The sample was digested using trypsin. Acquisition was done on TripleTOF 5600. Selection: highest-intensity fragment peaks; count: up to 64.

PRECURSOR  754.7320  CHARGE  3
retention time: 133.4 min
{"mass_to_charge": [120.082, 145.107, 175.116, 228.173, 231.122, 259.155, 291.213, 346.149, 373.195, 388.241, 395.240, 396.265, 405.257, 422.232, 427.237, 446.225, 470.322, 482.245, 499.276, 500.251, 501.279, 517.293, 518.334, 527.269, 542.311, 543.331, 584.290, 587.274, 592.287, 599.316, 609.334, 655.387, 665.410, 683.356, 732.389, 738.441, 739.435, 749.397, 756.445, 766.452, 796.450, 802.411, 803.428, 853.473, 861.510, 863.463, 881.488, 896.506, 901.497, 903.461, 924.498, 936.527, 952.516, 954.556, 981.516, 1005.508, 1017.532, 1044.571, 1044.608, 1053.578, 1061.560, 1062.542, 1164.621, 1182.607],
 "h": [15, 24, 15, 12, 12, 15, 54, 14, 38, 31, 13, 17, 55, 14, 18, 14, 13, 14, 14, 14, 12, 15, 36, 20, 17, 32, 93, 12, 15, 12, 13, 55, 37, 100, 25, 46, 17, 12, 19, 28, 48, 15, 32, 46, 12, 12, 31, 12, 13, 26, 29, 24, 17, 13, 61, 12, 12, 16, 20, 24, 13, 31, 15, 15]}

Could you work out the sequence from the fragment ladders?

The neutral mass of the precursor (m/z 754.7320, 3+) is 2261.174 Da.

Stepping through the y ions from the C-terminus, beginning from water plus a proton (19.018):
y1 291.213: +272.195 = K(+144.10)
y2 405.257: +114.044 = N
y3 518.334: +113.077 = L/I
y4 665.410: +147.076 = F
y5 766.452: +101.042 = T
y6 881.488: +115.036 = D
y7 952.516: +71.028 = A
y8 1053.578: +101.062 = T
y9 1182.607: +129.029 = E
Step from the final y ion to the whole peptide (MH+): 1079.57 = residues not identified by this step

Beginning at a proton (1.007), read the b ions from the N-terminus:
b1 259.155: +258.148 = N with the terminal +144.10
b2 373.195: +114.040 = N
b4 527.269: +154.074 = a gap (could be G + P, in either order)
b5 584.290: +57.021 = G
b6 683.356: +99.066 = V
b7 796.450: +113.094 = L/I
b8 853.473: +57.023 = G
b9 924.498: +71.025 = A
b10 981.516: +57.018 = G

Across the two ladders, b 981.516 to the complement of y 1182.607: 99.07 = V

Reading, N- to C-terminus: (+144.10)-NN<gap 154.074>GVLGAGVETADTFLNK(+144.10) (unresolved stretches are given as masses). I and L are not distinguished.

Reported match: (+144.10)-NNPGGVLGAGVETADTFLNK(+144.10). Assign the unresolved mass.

154.074 = PG (calculated 154.074)
Peptide mass: 2261.190 Da (calculated).

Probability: 99%
Explained peaks: 120.082 is immonium F, 145.107 is whole tag, 259.155 is b_1, 291.213 is y_1, 373.195 is b_2, 405.257 is y_2, 499.276 is a_4, 518.334 is y_3, 527.269 is b_4, 584.290 is b_5, 665.410 is y_4, 683.356 is b_6, 766.452 is y_5, 796.450 is b_7, 853.473 is b_8, 863.463 is y_6-H2O, 881.488 is y_6, 896.506 is a_9, 924.498 is b_9, 952.516 is y_7, 981.516 is b_10, 1053.578 is y_8, 1164.621 is y_9-H2O, 1182.607 is y_9